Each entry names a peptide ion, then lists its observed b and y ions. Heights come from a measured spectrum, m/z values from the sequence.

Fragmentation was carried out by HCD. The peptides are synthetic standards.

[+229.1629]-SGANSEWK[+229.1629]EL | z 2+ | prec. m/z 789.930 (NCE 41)
317.202 81 b(1)
374.224 65 b(2)
445.261 59 b(3)
559.304 71 b(4)
618.402 41 y(3)
646.336 55 b(5)
659.861 21 b(8)(2+)
724.383 15 b(9)(2+)
775.378 100 b(6)
804.482 43 y(4)
961.458 28 b(7)
1020.556 9 y(6)
1134.599 11 y(7)
1205.636 3 y(8)
1262.658 10 y(9)

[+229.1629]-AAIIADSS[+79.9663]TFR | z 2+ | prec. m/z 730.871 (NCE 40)
175.119 66 y(1)
301.207 62 b(1)
322.187 13 y(2)
372.244 100 b(2)
423.235 12 y(3)
485.328 92 b(3)
598.413 50 b(4)
669.450 25 b(5)
784.477 54 b(6)
871.509 3 b(7)

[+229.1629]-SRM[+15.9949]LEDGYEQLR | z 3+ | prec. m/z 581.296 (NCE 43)
175.119 100 y(1)
237.155 45 b(2)(2+)
288.203 15 y(2)
310.673 2 b(3)(2+)
317.202 13 b(1)
354.687 1 y(5)(2+)
416.262 40 y(3)
473.303 3 b(2)
489.250 5 b(6)(2+)
517.761 7 b(7)(2+)
545.304 34 y(4)
599.292 4 b(8)(2+)
663.813 3 b(9)(2+)
708.367 10 y(5)
765.389 73 y(6)
880.416 21 y(7)
1009.458 10 y(8)
1122.543 5 y(9)

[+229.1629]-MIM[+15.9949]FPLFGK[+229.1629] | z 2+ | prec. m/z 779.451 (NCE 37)
361.211 73 b(1)
376.276 21 y(1)
395.755 2 y(5)(2+)
433.297 38 y(2)
474.295 49 b(2)
580.366 34 y(3)
621.330 26 b(3)
693.450 10 y(4)
768.399 13 b(4)
790.502 100 y(5)
937.571 26 y(6)
978.535 4 b(6)
1084.606 2 y(7)
1125.604 2 b(7)
1197.690 3 y(8)

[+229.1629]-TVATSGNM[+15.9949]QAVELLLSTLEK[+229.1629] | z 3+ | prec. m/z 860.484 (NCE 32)
331.218 3 b(1)
376.276 77 y(1)
430.286 8 b(2)
501.323 12 b(3)
505.318 100 y(2)
602.371 18 b(4)
618.402 43 y(3)
689.403 9 b(5)
719.450 38 y(4)
746.425 8 b(6)
806.482 75 y(5)
919.566 42 y(6)
989.540 5 y(16)(2+)
1007.503 12 b(8)
1032.650 18 y(7)
1135.562 11 b(9)
1145.734 8 y(8)
1206.599 15 b(10)
1305.667 9 b(11)
1373.845 5 y(10)
1434.710 8 b(12)
1547.794 6 b(13)

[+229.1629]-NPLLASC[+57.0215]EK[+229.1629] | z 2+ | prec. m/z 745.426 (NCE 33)
344.213 100 b(1)
376.276 21 y(1)
441.266 9 b(2)
505.318 8 y(2)
554.350 28 b(3)
573.823 11 y(8)(2+)
665.349 11 y(3)
667.434 28 b(4)
738.471 19 b(5)
752.381 31 y(4)
823.418 36 y(5)
825.503 5 b(6)
936.502 20 y(6)
985.534 2 b(7)
1049.586 5 y(7)
1114.576 3 b(8)
1146.639 41 y(8)

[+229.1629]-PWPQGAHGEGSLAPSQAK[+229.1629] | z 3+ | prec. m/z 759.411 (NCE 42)
376.276 65 y(1)
380.232 3 y(5)(2+)
447.313 43 y(2)
502.269 32 b(7)(2+)
513.302 80 b(2)
530.780 31 b(8)(2+)
575.371 24 y(3)
595.301 30 b(9)(2+)
623.812 24 b(10)(2+)
662.403 34 y(4)
667.328 11 b(11)(2+)
738.414 16 b(4)
759.456 100 y(5)
795.435 47 b(5)
830.493 18 y(6)
866.472 80 b(6)
1003.531 5 b(7)

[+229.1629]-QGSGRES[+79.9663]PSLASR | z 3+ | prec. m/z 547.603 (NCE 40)
175.119 56 y(1)
262.151 8 y(2)
315.682 5 y(6)(2+)
333.188 15 y(3)
358.206 36 b(5)(2+)
415.250 7 b(2)
422.727 17 b(6)(2+)
446.272 10 y(4)
502.282 11 b(3)
533.304 16 y(5)
559.304 14 b(4)
630.357 100 y(6)
690.330 3 b(11)(2+)

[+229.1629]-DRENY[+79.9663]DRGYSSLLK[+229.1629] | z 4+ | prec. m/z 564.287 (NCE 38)
245.184 5 y(2)(2+)
251.153 10 b(2)(2+)
315.674 5 b(3)(2+)
345.197 8 b(1)
372.696 3 b(4)(2+)
376.276 100 y(1)
420.185 11 b(7)(3+)
439.193 2 b(8)(3+)
489.360 93 y(2)
493.547 5 b(9)(3+)
494.210 3 b(5)(2+)
522.558 7 b(10)(3+)
551.568 12 b(11)(3+)
551.724 14 b(6)(2+)
576.851 11 y(8)(2+)
589.263 9 b(12)(3+)
602.444 16 y(3)
626.958 6 b(13)(3+)
634.364 2 y(9)(2+)
637.317 8 y(13)(3+)
689.476 10 y(4)
776.508 6 y(5)
783.333 2 b(10)(2+)
826.849 5 b(11)(2+)
877.422 2 y(12)(2+)
883.391 7 b(12)(2+)
939.933 4 b(13)(2+)
996.593 3 y(7)

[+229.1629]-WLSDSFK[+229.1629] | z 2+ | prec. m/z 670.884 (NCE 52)
376.276 55 y(1)
416.250 100 b(1)
523.344 12 y(2)
529.334 17 b(2)
610.376 17 y(3)
616.366 5 b(3)
725.403 3 y(4)
731.393 21 b(4)
812.435 5 y(5)
818.425 2 b(5)
925.519 2 y(6)

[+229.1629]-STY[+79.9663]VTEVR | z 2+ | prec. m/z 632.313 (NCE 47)
175.119 100 y(1)
274.187 97 y(2)
317.202 23 b(1)
403.230 8 y(3)
418.250 31 b(2)
504.278 8 y(4)
603.346 6 y(5)
661.280 38 b(3)
760.348 16 b(4)
861.396 6 b(5)

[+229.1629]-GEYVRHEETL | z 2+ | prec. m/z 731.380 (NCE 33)
132.102 2 y(1)
233.150 8 y(2)
287.192 8 b(1)
416.234 30 b(2)
417.737 19 b(5)(2+)
486.267 17 b(6)(2+)
550.788 55 b(7)(2+)
579.298 15 b(3)
615.309 100 b(8)(2+)
628.294 32 y(5)
665.833 56 b(9)(2+)
678.366 18 b(4)
784.395 9 y(6)
834.467 25 b(5)
883.463 9 y(7)
1046.526 18 y(8)
1175.569 7 y(9)